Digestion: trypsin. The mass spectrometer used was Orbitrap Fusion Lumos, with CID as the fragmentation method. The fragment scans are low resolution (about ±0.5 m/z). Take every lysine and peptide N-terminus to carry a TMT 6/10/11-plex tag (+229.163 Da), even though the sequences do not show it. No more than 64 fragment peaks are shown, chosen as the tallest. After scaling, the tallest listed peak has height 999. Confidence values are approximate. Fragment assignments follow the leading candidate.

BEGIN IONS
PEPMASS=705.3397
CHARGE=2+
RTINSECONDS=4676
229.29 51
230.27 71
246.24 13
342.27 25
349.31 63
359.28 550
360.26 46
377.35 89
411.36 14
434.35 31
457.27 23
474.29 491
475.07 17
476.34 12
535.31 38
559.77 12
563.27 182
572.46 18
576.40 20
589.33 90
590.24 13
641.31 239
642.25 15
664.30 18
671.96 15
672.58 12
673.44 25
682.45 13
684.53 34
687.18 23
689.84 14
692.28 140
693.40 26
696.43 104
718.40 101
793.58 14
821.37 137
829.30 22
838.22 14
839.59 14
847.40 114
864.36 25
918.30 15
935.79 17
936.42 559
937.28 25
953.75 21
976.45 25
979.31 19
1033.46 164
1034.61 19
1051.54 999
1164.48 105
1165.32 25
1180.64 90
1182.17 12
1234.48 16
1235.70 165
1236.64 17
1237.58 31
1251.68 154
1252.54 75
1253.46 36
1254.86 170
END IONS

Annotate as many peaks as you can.
y3 (359.28), y4 (474.29), y5 (589.33), y6 (718.40), y7 (847.40), y8 (976.45), y9 (1033.46), b1 (377.35), b2 (434.35), b3 (563.27), b4 (692.28), b5 (821.37), b6 (936.42), b7 (1051.54), b8 (1164.48), b9 (1235.70), y2-NH3 (229.29), y3-NH3 (342.27), y4-NH3 (457.27), y7-H2O (829.30), a1 (349.31), a3 (535.31), prec-H2O(2+) (696.43), y3+i (360.26), y5+i (590.24), b4+i (693.40), b6+i (937.28), y9+i (1034.61), b8+i (1165.32), b9+i (1236.64)

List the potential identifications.
FGEEEDDIAR
Posterior probability: 99%
Lower-ranked matches: none